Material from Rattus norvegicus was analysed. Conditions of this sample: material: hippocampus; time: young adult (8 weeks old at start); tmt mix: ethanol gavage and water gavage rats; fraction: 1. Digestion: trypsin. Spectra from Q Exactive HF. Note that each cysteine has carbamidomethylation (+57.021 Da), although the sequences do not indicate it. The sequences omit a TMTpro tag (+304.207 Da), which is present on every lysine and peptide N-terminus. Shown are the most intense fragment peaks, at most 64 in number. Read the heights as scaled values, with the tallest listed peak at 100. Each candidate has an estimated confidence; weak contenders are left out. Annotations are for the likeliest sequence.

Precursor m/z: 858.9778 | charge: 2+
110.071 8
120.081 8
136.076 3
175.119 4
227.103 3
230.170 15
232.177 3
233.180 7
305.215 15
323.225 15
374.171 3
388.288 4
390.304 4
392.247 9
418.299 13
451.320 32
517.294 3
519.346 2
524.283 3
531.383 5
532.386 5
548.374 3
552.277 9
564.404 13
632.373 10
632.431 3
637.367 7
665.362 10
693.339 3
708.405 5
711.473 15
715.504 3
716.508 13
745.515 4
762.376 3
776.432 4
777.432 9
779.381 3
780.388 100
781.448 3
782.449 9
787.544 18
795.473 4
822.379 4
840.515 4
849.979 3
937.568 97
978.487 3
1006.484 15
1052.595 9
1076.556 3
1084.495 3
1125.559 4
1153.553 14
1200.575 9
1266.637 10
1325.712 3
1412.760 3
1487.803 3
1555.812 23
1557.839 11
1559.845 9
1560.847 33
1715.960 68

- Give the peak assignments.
  451.32 is y1 +K, 564.40 is y2 +L, 711.47 is y3 +F, 840.52 is y4 +E, 937.57 is y5 +P, 1052.60 is y6 +D, 1325.71 is y8 +CL, 392.25 is b1 +S, 552.28 is b2 +C, 665.36 is b3 +L, 780.39 is b4 +D, 1006.48 is b6 +PE, 1153.55 is b7 +F, 1266.64 is b8 +L, 762.38 is b4-H2O, 524.28 is a2, 637.37 is a3, 978.49 is a6, 1125.56 is a7, 849.98 is p-H2O++, 227.10 is PE internal, 374.17 is PEF internal, 120.08 is F immonium, 305.22 is tag ion

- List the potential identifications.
  SCLDPEFLK
Conf.: confident

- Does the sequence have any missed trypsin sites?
  None.

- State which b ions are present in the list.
  b1, b2, b3, b4, b6, b7 and b8.